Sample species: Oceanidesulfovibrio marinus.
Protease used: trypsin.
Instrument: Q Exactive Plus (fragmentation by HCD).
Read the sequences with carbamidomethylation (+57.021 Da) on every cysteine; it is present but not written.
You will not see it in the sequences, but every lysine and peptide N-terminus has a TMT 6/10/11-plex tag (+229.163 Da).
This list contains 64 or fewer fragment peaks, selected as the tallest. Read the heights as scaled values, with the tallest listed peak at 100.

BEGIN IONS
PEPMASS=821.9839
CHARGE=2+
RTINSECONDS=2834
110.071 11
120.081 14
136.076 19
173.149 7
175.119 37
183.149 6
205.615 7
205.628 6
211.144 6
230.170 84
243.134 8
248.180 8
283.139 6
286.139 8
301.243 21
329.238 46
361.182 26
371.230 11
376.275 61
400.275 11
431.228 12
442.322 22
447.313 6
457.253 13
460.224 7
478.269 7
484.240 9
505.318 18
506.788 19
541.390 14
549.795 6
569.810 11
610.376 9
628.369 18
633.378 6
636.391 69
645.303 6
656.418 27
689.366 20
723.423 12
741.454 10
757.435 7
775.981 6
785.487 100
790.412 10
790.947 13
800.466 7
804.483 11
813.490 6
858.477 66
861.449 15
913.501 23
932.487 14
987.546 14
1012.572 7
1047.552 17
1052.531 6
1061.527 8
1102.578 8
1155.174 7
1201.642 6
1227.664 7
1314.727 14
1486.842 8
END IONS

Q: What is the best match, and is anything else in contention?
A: VLVDSDPLTTVVR
Confidence: near certain
Close rivals: none

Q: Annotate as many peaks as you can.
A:
| m/z | ion |
|---|---|
| 175.119 | y1 +R |
| 785.487 | y7 |
| 987.546 | y9 +SD |
| 1102.578 | y10 +D |
| 1201.642 | y11 +V |
| 1314.727 | y12 +L |
| 329.238 | b1 +V |
| 442.322 | b2 +L |
| 541.390 | b3 +V |
| 656.418 | b4 +D |
| 858.477 | b6 +SD |
| 301.243 | a1 |
| 230.170 | cleaved tag |

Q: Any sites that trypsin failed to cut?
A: None present.